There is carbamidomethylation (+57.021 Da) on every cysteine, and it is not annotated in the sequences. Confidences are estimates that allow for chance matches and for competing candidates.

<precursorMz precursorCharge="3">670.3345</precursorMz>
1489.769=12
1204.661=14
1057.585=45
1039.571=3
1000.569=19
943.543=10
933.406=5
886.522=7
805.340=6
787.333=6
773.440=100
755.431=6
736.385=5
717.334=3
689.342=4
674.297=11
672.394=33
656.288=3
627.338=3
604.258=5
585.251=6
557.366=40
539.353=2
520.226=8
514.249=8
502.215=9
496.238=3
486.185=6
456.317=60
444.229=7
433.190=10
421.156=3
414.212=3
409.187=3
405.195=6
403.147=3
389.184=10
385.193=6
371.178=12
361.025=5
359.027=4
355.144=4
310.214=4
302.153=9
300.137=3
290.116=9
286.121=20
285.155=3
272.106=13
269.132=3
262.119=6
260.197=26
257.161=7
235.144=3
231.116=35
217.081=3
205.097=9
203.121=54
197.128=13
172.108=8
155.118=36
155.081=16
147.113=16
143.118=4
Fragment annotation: y(1) at 147.113, int. PG at 155.081, int. PV at 197.128, a(2) at 203.121, int. FG at 205.097, int. TD at 217.081, b(2) at 231.116, y(2) at 260.197, int. FGG at 262.119, int. MAS-18 at 272.106, int. GGGL at 285.155, int. MPG at 286.121, int. MAS at 290.116, b(3) at 302.153, int. PVI at 310.214, b(4)-18 at 371.178, b(4) at 389.184, int. MASM at 421.156, int. PGMF at 433.190, y(4) at 456.317, b(5)-18 at 502.215, b(5) at 520.226, y(5)-18 at 539.353, y(5) at 557.366, b(7)-18 at 656.288, y(6) at 672.394, b(7) at 674.297, y(15)-18^2 at 736.385, y(7)-18 at 755.431, y(7) at 773.440, b(8)-18 at 787.333, b(8) at 805.340, y(8) at 886.522, y(9) at 943.543, y(10) at 1000.569, y(11)-18 at 1039.571, y(11) at 1057.585, y(12) at 1204.661, y(15) at 1489.769
Proposed sequence: VMASMPGMFGGGLTDTPVIK
Certainty: very high, 99%
Other possibilities: none in contention
Theoretical neutral mass: 2007.9832 Da
Error: -0.7 ppm
Intensity explained: 82%
Backbone bonds with an ion: 16 of 19
Organism: Nitrososphaera viennensis
Precursor neutral mass: 2007.982 Da
Residues whose order the peaks leave open: V1-M2, P6-G7, P17-V18

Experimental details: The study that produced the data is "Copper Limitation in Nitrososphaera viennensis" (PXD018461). The sample analysed here came from Nitrososphaera viennensis EN76. Sample details: strain: EN76; material: cells; treatment: copper limitation (TETA chelator); time: 13 days; extract: TRIzol protein extract. Proteins were subjected to digestion with trypsin. The mass spectrometer was Q Exactive Plus. The software merged each recognised isotope cluster into one peak at charge 1.